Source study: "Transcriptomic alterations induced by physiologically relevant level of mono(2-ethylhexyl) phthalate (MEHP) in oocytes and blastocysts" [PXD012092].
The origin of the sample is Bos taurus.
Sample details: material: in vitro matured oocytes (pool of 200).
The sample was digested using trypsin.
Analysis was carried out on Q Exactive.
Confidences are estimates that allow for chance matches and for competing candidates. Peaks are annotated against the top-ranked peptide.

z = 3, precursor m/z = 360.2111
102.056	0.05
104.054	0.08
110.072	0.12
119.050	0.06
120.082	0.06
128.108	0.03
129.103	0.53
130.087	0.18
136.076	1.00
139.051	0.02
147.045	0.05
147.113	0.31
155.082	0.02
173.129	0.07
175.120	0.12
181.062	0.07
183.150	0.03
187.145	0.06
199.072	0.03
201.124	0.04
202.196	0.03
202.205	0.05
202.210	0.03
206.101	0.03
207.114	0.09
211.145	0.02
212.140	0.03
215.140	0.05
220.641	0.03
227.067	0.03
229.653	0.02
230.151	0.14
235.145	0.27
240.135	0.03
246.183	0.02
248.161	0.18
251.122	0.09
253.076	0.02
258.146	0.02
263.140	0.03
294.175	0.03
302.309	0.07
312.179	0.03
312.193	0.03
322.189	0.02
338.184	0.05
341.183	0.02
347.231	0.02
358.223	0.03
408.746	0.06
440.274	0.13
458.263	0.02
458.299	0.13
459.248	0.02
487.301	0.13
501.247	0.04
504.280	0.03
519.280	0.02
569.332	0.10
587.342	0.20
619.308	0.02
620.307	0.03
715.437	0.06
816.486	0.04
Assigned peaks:
- 147.113: y1
- 248.161: y2
- 458.299: y4
- 229.653: y4 2+
- 587.342: y5
- 294.175: y5 2+
- 715.437: y6
- 358.223: y6 2+
- 816.486: y7
- 408.746: y7 2+
- 263.140: b2
- 129.103: y1-H2O
- 130.087: y1-NH3
- 230.151: y2-H2O
- 569.332: y5-H2O
- 235.145: a2
- 173.129: int. VT-CO
- 183.150: int. PI-CO
- 187.145: int. IT-CO
- 201.124: int. VT
- 211.145: int. PI
- 215.140: int. IT
- 240.135: int. KE-H2O
- 258.146: int. KE
- 312.193: int. PIT
- 458.263: int. VTKE
- 102.056: Imm-E
- 136.076: Imm-Y
Peptide candidates:
1. YVTKEPITK [99%]
Modifications: none
Elemental formula: C50H83N11O15
Calculated monoisotopic mass: 1077.6070 Da
Share of listed intensity explained: 68%
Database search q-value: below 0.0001
Species: Bos taurus
Measured neutral mass: 1077.611 Da